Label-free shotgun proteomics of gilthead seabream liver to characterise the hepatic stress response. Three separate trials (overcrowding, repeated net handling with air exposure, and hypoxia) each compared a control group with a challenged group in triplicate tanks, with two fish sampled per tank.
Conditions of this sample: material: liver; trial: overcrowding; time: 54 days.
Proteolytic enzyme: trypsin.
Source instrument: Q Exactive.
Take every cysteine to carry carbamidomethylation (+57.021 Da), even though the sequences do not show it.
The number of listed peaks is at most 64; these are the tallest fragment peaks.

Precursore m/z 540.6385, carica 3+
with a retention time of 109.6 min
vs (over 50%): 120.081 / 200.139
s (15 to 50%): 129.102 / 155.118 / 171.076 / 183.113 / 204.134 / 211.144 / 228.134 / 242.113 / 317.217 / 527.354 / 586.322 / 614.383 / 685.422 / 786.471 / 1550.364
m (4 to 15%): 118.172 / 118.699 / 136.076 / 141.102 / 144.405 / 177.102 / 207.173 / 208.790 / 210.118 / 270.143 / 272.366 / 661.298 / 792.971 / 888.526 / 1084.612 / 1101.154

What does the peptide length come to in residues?
The peptide is 16 residues long.

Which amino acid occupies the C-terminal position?
Lysine (K)

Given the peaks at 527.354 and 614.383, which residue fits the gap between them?
Measured gap 87.029 versus residue mass 87.032: a match to serine (S).

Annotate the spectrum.
204.134 (y2 +GK); 317.217 (y3 +I); 527.354 (y5 +PI); 614.383 (y6 +S); 685.422 (y7 +A); 786.471 (y8 +T); 228.134 (b2 +NI); 586.322 (b6); 129.102 (y1-18); 200.139 (a2); 211.144 (internal-PI); 120.081 (immonium F)

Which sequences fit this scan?
  NITSAVFTTASPIIGK 99%

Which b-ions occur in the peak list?
b2 and b6.

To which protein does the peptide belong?
Perilipin (PLIN2, A0A671YVB0), residues 56 to 71.

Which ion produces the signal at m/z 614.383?
The peak at m/z 614.383 is assigned to y6, which represents the last 6 residues (SPIIGK), charge 1+.

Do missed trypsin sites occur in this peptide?
No site was missed.